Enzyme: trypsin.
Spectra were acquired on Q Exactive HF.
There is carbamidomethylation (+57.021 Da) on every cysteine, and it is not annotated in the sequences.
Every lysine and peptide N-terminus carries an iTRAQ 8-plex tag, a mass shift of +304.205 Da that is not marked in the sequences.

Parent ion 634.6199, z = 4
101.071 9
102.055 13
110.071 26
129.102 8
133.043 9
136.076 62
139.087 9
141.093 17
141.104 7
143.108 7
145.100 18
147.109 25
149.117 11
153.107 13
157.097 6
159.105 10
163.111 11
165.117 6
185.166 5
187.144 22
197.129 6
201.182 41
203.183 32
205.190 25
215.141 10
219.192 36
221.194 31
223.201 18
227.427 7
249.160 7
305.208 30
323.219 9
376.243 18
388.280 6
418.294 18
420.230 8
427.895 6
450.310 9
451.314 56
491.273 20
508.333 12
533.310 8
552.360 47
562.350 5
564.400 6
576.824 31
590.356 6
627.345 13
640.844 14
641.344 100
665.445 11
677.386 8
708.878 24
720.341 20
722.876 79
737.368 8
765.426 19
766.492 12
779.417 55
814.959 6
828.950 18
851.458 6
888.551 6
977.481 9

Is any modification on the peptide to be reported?
The answer is no.

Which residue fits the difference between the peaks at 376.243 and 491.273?
The gap comes to 115.030. The residue that fits is aspartate (D), residue mass 115.027.

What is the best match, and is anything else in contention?
ADNDKEYLVLTLTK
P(correct): 99%

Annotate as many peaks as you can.
Imm-E: 102.055
Imm-Y: 136.076
b1: 376.243
y1: 451.314
b2: 491.273
y2: 552.360
int KE: 562.350
b5++: 576.824
b6++: 641.344
y3: 665.445
b4: 720.341
b7++: 722.876
y4: 766.492
b8++: 779.417
b9++: 828.950

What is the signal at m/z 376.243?
That's b1 at m/z 376.243, in other words the first residue (A), charge 1+.

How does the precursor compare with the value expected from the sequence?
Since the calculated m/z is 634.6254, the error works out to -8.6 ppm.

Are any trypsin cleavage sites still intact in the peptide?
1, on the C-terminal side of K5.

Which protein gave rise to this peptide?
Phosphatidylinositol 3,4,5-trisphosphate 3-phosphatase and dual-specificity protein phosphatase PTEN (A0A8C2R4P5), residues 472 to 485; the same sequence is also encoded elsewhere (other genes: 1).